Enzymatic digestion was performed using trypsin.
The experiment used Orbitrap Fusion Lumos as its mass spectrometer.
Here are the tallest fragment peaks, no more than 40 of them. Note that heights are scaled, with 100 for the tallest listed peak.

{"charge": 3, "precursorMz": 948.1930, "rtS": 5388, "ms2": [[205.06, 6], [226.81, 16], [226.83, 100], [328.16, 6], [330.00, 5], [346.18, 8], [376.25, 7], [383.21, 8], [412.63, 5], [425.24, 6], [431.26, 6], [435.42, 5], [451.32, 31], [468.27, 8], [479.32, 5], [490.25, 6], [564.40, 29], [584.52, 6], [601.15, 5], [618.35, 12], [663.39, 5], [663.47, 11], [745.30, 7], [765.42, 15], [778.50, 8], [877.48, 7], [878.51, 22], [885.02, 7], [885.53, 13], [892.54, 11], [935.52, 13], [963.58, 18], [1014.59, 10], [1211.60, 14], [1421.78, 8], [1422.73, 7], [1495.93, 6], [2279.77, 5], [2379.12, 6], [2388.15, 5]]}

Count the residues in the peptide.
A total of 20 residues.

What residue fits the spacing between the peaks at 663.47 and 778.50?
Observed 115.03, residue mass 115.03, matched to aspartate (D).

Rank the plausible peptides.
(+304.21)-ANQFLGM(+15.99)EPLPTFIANDVIK(+304.21)
Confidence in the match: 0.99

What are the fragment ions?
451.32 is y1, 564.40 is y2, 878.51 is b5, 963.58 is y6, 765.42 is b4, 1211.60 is b8, 935.52 is b6, 618.35 is b3, 892.54 is y5, 663.47 is y3, 346.18 is internal PTF, 778.50 is y4, 1421.78 is prec 2+, 376.25 is b1, 205.06 is internal GM(+15.99), 328.16 is internal PTF-H2O